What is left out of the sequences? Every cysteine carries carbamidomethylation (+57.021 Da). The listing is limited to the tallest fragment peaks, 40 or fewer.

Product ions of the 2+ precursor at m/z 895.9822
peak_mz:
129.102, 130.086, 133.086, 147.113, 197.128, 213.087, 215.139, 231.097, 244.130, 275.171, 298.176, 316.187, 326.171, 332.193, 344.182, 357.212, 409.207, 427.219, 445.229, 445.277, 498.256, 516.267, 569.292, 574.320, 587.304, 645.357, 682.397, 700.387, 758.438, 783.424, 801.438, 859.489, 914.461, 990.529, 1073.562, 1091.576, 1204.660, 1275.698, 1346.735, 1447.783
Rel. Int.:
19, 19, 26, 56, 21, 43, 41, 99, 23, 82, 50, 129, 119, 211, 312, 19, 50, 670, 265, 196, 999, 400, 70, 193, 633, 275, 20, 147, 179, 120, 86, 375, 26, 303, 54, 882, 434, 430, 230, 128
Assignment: (+27.99)-TTLTAAITMTLAELGGAK 65%; TT(+27.99)LTAAITMTLAELGGAK 15%; T(+27.99)TLTAAITMTLAELGGAK 10%
Too few site-determining ions to place the modification firmly.
Protein: Elongation factor Tu (tuf, P74227) | Location: 26-43
Annotation (top candidate):
- 147.113: y(1)
- 275.171: y(3)
- 332.193: y(4)
- 445.277: y(5)
- 574.320: y(6)
- 645.357: y(7)
- 758.438: y(8)
- 859.489: y(9)
- 990.529: y(10)
- 1091.576: y(11)
- 1204.660: y(12)
- 1275.698: y(13)
- 1346.735: y(14)
- 1447.783: y(15)
- 231.097: b(2)
- 344.182: b(3)
- 445.229: b(4)
- 516.267: b(5)
- 587.304: b(6)
- 700.387: b(7)
- 801.438: b(8)
- 129.102: y(1)-H2O
- 130.086: y(1)-NH3
- 1073.562: y(11)-H2O
- 213.087: b(2)-H2O
- 326.171: b(3)-H2O
- 427.219: b(4)-H2O
- 498.256: b(5)-H2O
- 569.292: b(6)-H2O
- 783.424: b(8)-H2O
- 914.461: b(9)-H2O
- 316.187: a(3)
- 197.128: internal-TL-H2O
- 215.139: internal-TL
- 244.130: internal-TAA
- 357.212: internal-LTAA

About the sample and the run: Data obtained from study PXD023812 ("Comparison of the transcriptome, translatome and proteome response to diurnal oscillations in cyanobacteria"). Species sampled: Synechocystis sp. PCC 6803 substr. GT-I. The study asks why oscillating transcription under day-night cycles does not translate into oscillating protein levels in cyanobacteria. Synechocystis sp. PCC 6803 was grown in a turbidostat photobioreactor under an artificial sinusoidal day-night light regime and sampled at five diurnal time points in duplicate. The runs are the shotgun proteomics layer of a transcriptome, translatome and proteome comparison. The sample: strain: PCC 6803 substrain GT-I; material: cells; medium: BG-11; setting: turbidostat photobioreactor, artificial day-night light regime, 7% CO2. The enzyme used for digestion was trypsin. Instrument: Q Exactive HF; fragmentation: HCD.